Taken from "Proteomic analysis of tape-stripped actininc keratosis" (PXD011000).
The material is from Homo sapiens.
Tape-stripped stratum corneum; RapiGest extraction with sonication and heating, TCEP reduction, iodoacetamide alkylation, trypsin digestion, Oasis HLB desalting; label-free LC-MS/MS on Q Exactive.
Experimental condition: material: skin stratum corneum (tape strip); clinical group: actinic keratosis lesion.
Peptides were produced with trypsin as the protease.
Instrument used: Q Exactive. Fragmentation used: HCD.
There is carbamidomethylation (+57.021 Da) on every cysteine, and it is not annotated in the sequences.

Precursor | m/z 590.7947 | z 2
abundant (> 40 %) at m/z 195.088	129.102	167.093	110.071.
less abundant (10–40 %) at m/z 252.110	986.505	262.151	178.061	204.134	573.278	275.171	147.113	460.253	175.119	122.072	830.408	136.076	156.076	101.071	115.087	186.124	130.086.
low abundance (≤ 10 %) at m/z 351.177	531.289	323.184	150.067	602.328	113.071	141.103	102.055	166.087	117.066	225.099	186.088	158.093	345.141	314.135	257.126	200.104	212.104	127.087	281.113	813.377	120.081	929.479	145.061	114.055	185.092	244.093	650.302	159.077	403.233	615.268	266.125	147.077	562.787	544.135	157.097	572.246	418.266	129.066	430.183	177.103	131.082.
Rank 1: GHGVNNAAGQAGK - 99%
Modified residues: none
Share of listed intensity explained: 65%
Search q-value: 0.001
Source protein: Isoform 2 of Suprabasin (SBSN, Q6UWP8-2)
Taxon: Homo sapiens
Observed mass: 1179.575 Da
Termini: one end was not made by the enzyme
Residues the ladder does not order: G1-H2
Fragment assignments: 147.113 (y(1)), 204.134 (y(2)), 275.171 (y(3)), 403.233 (y(4)), 460.253 (y(5)), 531.289 (y(6)), 602.328 (y(7)), 830.408 (y(9)), 929.479 (y(10)), 986.505 (y(11)), 195.088 (b(2)), 252.110 (b(3)), 351.177 (b(4)), 650.302 (b(7)), 129.102 (y(1)-H2O), 130.086 (y(1)-NH3), 186.124 (y(2)-H2O), 167.093 (a(2)), 323.184 (a(4)), 129.066 (internal AG), 157.097 (internal GV), 158.093 (internal NA-CO), 186.088 (internal NA), 200.104 (internal QA), 257.126 (internal NAA), 101.071 (imm Q), 110.071 (imm H)